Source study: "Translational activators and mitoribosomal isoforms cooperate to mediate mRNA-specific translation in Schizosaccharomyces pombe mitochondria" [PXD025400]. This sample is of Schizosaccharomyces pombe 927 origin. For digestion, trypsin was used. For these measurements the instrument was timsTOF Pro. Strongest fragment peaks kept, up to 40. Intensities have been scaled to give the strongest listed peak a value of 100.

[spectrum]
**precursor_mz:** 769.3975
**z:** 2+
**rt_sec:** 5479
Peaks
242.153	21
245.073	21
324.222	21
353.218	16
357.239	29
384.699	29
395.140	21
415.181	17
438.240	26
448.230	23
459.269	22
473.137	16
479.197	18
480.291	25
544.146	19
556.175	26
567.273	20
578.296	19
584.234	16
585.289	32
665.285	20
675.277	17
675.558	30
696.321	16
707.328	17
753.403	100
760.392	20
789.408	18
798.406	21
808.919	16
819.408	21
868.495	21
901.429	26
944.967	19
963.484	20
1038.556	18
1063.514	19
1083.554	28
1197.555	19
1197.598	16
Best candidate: GIAVDESLIC(cam)SFVK
Estimated confidence: very likely
Mods: carbamidomethylation on C10 | Chemical formula: C68H112N16O22S | Error: -3.5 ppm | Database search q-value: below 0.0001 | Neutral mass: 1536.780 Da | Residues the ladder does not order: G1-A3, D5-E6, S7-L8, I9-C10, S11-K14
Fragment annotation: 242.153 (b(3)) | 438.240 (b(5)-H2O) | 480.291 (y(4)) | 567.273 (b(6)-H2O) | 585.289 (b(6)) | 753.403 (y(6)) | 760.392 (prec-H2O^2+) | 1197.598 (y(10))